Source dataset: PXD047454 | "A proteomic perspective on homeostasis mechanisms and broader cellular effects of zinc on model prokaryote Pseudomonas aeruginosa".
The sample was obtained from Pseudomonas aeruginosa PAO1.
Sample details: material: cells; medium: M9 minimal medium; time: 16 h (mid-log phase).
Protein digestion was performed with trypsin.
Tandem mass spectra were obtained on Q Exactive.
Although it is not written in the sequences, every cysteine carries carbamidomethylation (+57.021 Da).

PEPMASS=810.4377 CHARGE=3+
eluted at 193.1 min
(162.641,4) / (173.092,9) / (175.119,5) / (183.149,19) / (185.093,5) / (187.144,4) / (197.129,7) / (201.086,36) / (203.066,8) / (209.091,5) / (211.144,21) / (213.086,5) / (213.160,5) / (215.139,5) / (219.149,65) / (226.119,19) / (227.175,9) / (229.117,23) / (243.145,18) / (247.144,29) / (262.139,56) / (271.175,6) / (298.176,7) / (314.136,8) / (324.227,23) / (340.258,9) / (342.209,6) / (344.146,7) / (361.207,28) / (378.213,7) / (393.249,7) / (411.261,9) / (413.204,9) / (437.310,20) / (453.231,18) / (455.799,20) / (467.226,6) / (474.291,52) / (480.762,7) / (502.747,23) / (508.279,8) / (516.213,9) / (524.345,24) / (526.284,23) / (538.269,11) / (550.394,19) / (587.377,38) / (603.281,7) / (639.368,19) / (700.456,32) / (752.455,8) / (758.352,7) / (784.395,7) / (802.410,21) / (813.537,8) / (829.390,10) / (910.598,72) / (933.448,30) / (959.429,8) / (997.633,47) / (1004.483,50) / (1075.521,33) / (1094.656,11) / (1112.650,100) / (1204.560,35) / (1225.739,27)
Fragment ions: y2 = 262.139, y3 = 361.207, y4 = 474.291, y5 = 587.377, y6 = 700.456, y7 = 813.537, y8 = 910.598, y8++ = 455.799, y9 = 997.633, y10 = 1112.650, y11 = 1225.739, b2 = 247.144, b7 = 802.410, b8 = 933.448, b8++ = 467.226, b9 = 1004.483, b9++ = 502.747, b10 = 1075.521, b10++ = 538.269, b11 = 1204.560, y10-H2O = 1094.656, b7-H2O = 784.395, a2 = 219.149, int. AE-CO = 173.092, int. PL-CO = 183.149, int. SP = 185.093, int. AE = 201.086, int. DS = 203.066, int. PL = 211.144, int. PD = 213.086, int. LV = 213.160, int. LL = 227.175, int. LD = 229.117, int. NK = 243.145, int. SPL = 298.176, int. PDT = 314.136, int. PLL = 324.227, int. LLL = 340.258, int. SPLL = 411.261, int. LDSP = 413.204, int. PLLL = 437.310, int. PDTMA = 516.213, int. PLLLL = 550.394
Proposed sequence: FVNKPDTMAAELDSPLLLLVDK
Confidence in the match: 0.99
Molecular formula: C110H181N25O34S
Mass error: -0.4 ppm
Cleavages seen: 15 of 21
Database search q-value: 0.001
Source protein: Chaperonin GroEL (groEL, P30718)
Species: Pseudomonas aeruginosa
Measured neutral mass: 2428.291 Da
Termini: one end was not made by the enzyme
Residues whose order the peaks leave open: F1-V2, N3-T7, D21-K22